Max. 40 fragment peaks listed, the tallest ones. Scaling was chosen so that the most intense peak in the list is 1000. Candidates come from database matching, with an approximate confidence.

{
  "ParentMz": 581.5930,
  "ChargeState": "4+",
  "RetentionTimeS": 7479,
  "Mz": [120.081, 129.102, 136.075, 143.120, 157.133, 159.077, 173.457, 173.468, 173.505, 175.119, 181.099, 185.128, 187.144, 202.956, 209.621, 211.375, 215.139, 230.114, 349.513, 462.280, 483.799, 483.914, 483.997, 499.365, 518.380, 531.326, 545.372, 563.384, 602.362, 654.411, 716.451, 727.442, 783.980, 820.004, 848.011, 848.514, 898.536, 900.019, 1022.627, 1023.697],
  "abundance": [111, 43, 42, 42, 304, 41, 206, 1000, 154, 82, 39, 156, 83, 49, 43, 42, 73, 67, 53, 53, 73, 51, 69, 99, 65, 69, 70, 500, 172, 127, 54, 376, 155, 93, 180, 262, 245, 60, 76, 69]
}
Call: ALETLTGALFQRPPLIAAVK(+58.01)R (uncertain, 40%)
Neutral mass: 2322.343 Da
Identified fragments:
175.119	y(1)
531.326	y(4)
602.362	y(5)
1022.627	y(9)
727.442	y(12)^2+
783.980	y(13)^2+
848.011	y(15)^2+
898.536	y(16)^2+
185.128	b(2)
157.133	a(2)
230.114	int(TGA)
120.081	imm. F
848.514	y(15)^2+ M+1

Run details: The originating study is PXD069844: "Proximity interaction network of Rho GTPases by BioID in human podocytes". Source organism: Homo sapiens. Experimental condition: material: immortalized podocytes, streptavidin pulldown. Enzyme: trypsin. MS/MS acquired on Orbitrap Fusion.